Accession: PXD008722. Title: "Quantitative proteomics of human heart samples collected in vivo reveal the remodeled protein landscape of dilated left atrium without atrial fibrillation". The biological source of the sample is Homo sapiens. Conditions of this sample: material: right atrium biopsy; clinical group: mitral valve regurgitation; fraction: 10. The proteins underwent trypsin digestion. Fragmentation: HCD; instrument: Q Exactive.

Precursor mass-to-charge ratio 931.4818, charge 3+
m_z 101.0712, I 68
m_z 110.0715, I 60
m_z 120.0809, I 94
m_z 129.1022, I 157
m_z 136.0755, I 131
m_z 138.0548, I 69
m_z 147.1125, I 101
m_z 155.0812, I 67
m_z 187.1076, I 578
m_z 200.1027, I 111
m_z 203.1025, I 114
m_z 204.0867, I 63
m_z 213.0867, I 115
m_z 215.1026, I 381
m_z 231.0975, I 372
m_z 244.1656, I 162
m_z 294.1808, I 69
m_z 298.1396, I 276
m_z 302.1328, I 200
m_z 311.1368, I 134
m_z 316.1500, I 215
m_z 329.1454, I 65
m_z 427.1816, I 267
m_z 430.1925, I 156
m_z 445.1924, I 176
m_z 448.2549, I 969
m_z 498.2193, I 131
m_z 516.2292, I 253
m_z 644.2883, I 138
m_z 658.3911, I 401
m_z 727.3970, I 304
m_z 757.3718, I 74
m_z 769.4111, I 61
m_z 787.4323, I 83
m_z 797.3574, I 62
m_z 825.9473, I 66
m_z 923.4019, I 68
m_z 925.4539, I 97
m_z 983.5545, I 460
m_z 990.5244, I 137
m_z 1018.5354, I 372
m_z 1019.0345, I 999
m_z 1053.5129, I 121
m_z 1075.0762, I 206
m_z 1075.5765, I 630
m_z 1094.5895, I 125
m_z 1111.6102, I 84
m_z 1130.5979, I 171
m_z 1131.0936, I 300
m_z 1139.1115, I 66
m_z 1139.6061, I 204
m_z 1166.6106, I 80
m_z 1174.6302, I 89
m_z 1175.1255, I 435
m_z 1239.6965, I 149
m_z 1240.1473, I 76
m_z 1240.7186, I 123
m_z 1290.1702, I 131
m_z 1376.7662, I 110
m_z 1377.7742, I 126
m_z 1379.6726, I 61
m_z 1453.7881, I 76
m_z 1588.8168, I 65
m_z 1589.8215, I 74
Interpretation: DVTEAQIGDTLC(+57.02)LHKQPVEPLPGFK
Assignment confidence: 0.99
Calculated monoisotopic mass: 2791.4215 Da
Precursor error: +0.8 ppm
Matched intensity: 64%
Bond coverage: 14 of 24
Observed mass: 2791.424 Da
Assigned peaks:
- 101.0712: imm(Q)
- 110.0715: imm(H)
- 120.0809: imm(F)
- 129.1022: y_1-H2O
- 147.1125: y_1
- 155.0812: internal PG
- 187.1076: a_2
- 200.1027: internal AQ
- 203.1025: internal TE-CO
- 213.0867: internal TE-H2O
- 215.1026: b_2
- 231.0975: internal TE
- 294.1808: y_2
- 298.1396: b_3-H2O
- 302.1328: internal TEA
- 311.1368: internal EAQ-H2O
- 316.1500: b_3
- 329.1454: internal EAQ
- 427.1816: b_4-H2O
- 430.1925: internal TEAQ
- 445.1924: b_4
- 448.2549: y_4
- 498.2193: b_5-H2O
- 516.2292: b_5
- 644.2883: b_6
- 658.3911: y_6
- 757.3718: b_7
- 787.4323: y_7
- 983.5545: y_9
- 1018.5354: y_18^2
- 1075.0762: y_19^2
- 1094.5895: y_10-NH3
- 1111.6102: y_10
- 1130.5979: y_20-NH3^2
- 1131.0936: y_20-NH3^2+i
- 1139.1115: y_20^2
- 1174.6302: y_21^2
- 1376.7662: y_12
- 1377.7742: y_12+i